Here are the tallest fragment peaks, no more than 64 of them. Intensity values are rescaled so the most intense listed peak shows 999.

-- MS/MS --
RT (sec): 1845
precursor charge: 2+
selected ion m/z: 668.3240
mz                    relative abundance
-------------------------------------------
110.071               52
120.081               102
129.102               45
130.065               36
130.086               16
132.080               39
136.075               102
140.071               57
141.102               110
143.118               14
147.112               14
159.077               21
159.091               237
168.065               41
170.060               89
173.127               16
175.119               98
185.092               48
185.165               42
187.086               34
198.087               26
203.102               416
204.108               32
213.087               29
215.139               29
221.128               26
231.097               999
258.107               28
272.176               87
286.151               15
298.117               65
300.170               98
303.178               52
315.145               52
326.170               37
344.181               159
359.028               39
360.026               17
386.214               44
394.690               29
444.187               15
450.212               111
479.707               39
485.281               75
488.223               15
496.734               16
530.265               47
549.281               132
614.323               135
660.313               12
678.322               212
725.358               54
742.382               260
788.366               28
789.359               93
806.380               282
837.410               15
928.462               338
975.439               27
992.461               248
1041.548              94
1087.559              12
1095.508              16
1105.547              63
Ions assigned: 159.091 = imm. W, 175.119 = y1, 203.102 = a2, 204.108 = a2 iso1, 213.087 = b2-H2O, 231.097 = b2, 258.107 = int(QE), 272.176 = int(IW-CO), 286.151 = y2-NH3, 300.170 = int(IW), 303.178 = y2, 315.145 = int(WQ), 326.170 = b3-H2O, 344.181 = b3, 386.214 = y3-CH4SO, 394.690 = y6-H2O 2+, 444.187 = int(WQE), 450.212 = y3, 485.281 = y4-CH4SO, 488.223 = y7-NH3 2+, 496.734 = y7 2+, 530.265 = b4, 549.281 = y4, 614.323 = y5-CH4SO, 660.313 = y5-H2O, 678.322 = y5, 742.382 = y6-CH4SO, 788.366 = y6-H2O, 789.359 = y6-NH3, 806.380 = y6, 928.462 = y7-CH4SO, 975.439 = y7-NH3, 992.461 = y7, 1041.548 = y8-CH4SO, 1105.547 = y8
Proposed peptide: TEIWQEVM[Oxidation]QR - confident
Molecular formula: C57H90N16O19S
Precursor mass error: +3.4 ppm
Source protein: Extracellular superoxide dismutase [Cu-Zn] (SOD3, P08294)
Position in protein: 43-52
Observed mass: 1334.633 Da

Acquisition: The sample is from Homo sapiens. Sample conditions: material: urine; clinical group: healthy; extract: protein fraction (ultrafiltration retentate, digested); fraction: fraction 6; method: LC-MS/MS, Q Exactive. Fragmentation = HCD.